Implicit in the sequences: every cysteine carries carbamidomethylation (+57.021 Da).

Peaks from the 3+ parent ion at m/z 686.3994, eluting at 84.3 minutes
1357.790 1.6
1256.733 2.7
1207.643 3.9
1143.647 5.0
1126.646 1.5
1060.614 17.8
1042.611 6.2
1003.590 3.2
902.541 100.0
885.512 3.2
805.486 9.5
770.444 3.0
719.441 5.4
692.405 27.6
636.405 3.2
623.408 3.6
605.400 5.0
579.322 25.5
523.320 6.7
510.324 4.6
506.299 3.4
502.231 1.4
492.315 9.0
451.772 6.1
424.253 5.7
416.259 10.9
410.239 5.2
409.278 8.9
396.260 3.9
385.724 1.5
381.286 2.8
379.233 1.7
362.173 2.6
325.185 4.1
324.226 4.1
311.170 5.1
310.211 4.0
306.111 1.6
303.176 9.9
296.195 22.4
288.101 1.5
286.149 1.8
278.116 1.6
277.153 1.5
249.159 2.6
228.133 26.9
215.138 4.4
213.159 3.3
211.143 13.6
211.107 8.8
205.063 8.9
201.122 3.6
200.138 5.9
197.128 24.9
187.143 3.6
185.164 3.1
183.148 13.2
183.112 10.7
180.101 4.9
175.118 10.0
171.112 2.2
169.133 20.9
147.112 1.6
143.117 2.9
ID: INPVVLTLM(ox)GTPLIYLGAR
Confidence: confident
Calculated mass: 2056.1755 Da
Explained intensity: 89%
Backbone bonds with an ion: 15 of 18
Source protein: Uncharacterized protein (PTTT1_LOCUS765, A0A8J9WZ54)
Location: 127-145
Taxon: Phaeodactylum tricornutum
Precursor neutral mass: 2056.176 Da
Peaks accounted for:
m/z 143.117: LG-28 internal
m/z 169.133: PV-28 internal
m/z 171.112: LG internal
m/z 175.118: y(1)
m/z 183.148: PL-28 internal
m/z 185.164: VL-28 internal
m/z 187.143: LT-28 internal
m/z 197.128: PV internal
m/z 200.138: a(2)
m/z 205.063: M(ox)G internal
m/z 211.107: b(2)-17
m/z 211.143: PL internal
m/z 213.159: VL internal
m/z 215.138: LT internal
m/z 228.133: b(2)
m/z 249.159: IY-28 internal
m/z 277.153: IY internal
m/z 286.149: y(3)-17
m/z 288.101: M(ox)GT-18 internal
m/z 296.195: PVV internal
m/z 303.176: y(3)
m/z 306.111: M(ox)GT internal
m/z 311.170: NPV internal
m/z 324.226: PLI internal
m/z 325.185: b(3)
m/z 362.173: TLM(ox) internal
m/z 396.260: a(4)
m/z 409.278: PVVL internal
m/z 410.239: NPVV internal
m/z 416.259: y(4)
m/z 424.253: b(4)
m/z 451.772: y(8)(2+)
m/z 506.299: b(5)-17
m/z 510.324: PVVLT internal
m/z 523.320: b(5)
m/z 579.322: y(5)
m/z 623.408: PVVLTL internal
m/z 636.405: b(6)
m/z 692.405: y(6)
m/z 719.441: b(7)-18
m/z 805.486: y(7)
m/z 885.512: y(8)-17
m/z 902.541: y(8)
m/z 1003.590: y(9)
m/z 1060.614: y(10)
m/z 1143.647: y(11)-64
m/z 1207.643: y(11)
m/z 1256.733: y(12)-64

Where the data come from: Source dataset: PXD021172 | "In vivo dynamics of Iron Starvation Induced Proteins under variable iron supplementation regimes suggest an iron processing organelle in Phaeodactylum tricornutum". Species sampled: Phaeodactylum tricornutum. The sample: material: cells. Proteins were digested with trypsin. Instrument for these spectra: Q Exactive Plus.